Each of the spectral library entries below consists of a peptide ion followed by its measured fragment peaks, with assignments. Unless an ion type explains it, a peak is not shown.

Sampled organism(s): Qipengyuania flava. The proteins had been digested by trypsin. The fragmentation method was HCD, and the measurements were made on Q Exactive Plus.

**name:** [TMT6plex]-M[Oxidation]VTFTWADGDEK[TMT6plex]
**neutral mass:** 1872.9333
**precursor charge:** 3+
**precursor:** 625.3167
[120.081, 16] (imm F)
[159.091, 100] (imm W)
[173.055, 3] (int. DG)
[187.071, 3] (int. AD)
[230.169, 25] (tag ion)
[288.134, 4] (int. TW)
[376.275, 35] (y1+)
[377.204, 7] (b1+)
[476.275, 4] (b2+)
[487.305, 7] (y2-H2O+)
[505.317, 38] (y2+)
[513.325, 9] (b3-CH4SO+)
[577.325, 14] (b3+)
[620.345, 12] (y3+)
[660.389, 8] (b4-CH4SO+)
[677.364, 29] (y4+)
[724.389, 19] (b4+)
[761.435, 13] (b5-CH4SO+)
[774.382, 9] (y5-H2O+)
[792.394, 32] (y5+)
[807.420, 19] (b5-H2O+)
[825.434, 30] (b5+)
[845.409, 3] (y6-H2O+)
[863.425, 17] (y6+)
Confidence: 99%

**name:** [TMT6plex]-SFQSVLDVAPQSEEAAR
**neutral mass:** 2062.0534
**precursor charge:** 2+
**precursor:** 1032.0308
[120.081, 25] (imm F)
[175.119, 54] (y1+)
[226.118, 15] (int. PQ)
[230.170, 64] (tag ion)
[317.198, 65] (b1+)
[436.275, 20] (a2+)
[446.235, 27] (y4+)
[462.231, 20] (int. FQSV)
[464.270, 35] (b2+)
[564.337, 17] (a3+)
[592.328, 59] (b3+)
[679.359, 50] (b4+)
[750.437, 13] (a5+)
[778.427, 48] (b5+)
[887.421, 63] (y8+)
[891.508, 35] (b6+)
[958.454, 39] (y9+)
[1006.539, 100] (b7+)
[1023.026, 24] (precursor-H2O++)
[1023.525, 38] (precursor-NH3++)
[1057.525, 91] (y10+)
[1105.609, 44] (b8+)
[1172.552, 28] (y11+)
[1176.643, 49] (b9+)
[1285.640, 37] (y12+)
[1384.699, 22] (y13+)
[1471.736, 23] (y14+)
Confidence: 99%

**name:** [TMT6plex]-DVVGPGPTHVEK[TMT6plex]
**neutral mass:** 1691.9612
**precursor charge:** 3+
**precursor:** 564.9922
[102.055, 24] (imm E)
[110.071, 100] (imm H)
[230.170, 98] (tag ion)
[345.195, 24] (b1+)
[371.227, 29] (y4++)
[376.275, 43] (y1+)
[444.263, 21] (b2+)
[505.317, 69] (y2+)
[543.343, 23] (b3+)
[545.294, 22] (b9++)
[600.354, 52] (b4+)
[604.386, 62] (y3+)
[754.422, 48] (b6+)
[952.527, 19] (b8+)
Confidence: 99%

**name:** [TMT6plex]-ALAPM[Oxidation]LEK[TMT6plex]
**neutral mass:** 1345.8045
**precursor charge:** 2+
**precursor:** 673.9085
[230.170, 22] (tag ion)
[273.211, 7] (a1+)
[301.207, 20] (b1+)
[376.274, 14] (y1+)
[386.295, 6] (a2+)
[414.290, 19] (b2+)
[457.333, 4] (a3+)
[485.327, 30] (b3+)
[505.317, 4] (y2+)
[618.404, 5] (y3+)
[641.909, 100] (precursor-CH4SO++)
[701.438, 2] (y4-CH4SO+)
[765.432, 1] (y4+)
[798.491, 24] (y5-CH4SO+)
[862.490, 8] (y5+)
[869.527, 7] (y6-CH4SO+)
[933.523, 1] (y6+)
[982.607, 2] (y7-CH4SO+)
Confidence: 99%

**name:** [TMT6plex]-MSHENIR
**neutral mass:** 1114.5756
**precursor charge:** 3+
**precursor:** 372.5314
[102.055, 13] (imm E)
[110.071, 100] (imm H)
[112.087, 7] (imm R-NH3)
[158.092, 8] (y1-NH3+)
[175.118, 36] (y1+)
[230.169, 22] (tag ion)
[244.092, 5] (int. EN)
[288.202, 9] (y2+)
[293.153, 12] (b3++)
[333.214, 9] (a1+)
[334.676, 7] (y5++)
[357.676, 5] (b4++)
[361.209, 24] (b1+)
[385.220, 5] (y3-NH3+)
[402.245, 26] (y3+)
[420.246, 12] (a2+)
[430.231, 10] (b2-H2O+)
[448.242, 43] (b2+)
[513.276, 6] (y4-H2O+)
[531.287, 35] (y4+)
[585.301, 7] (b3+)
Confidence: 99%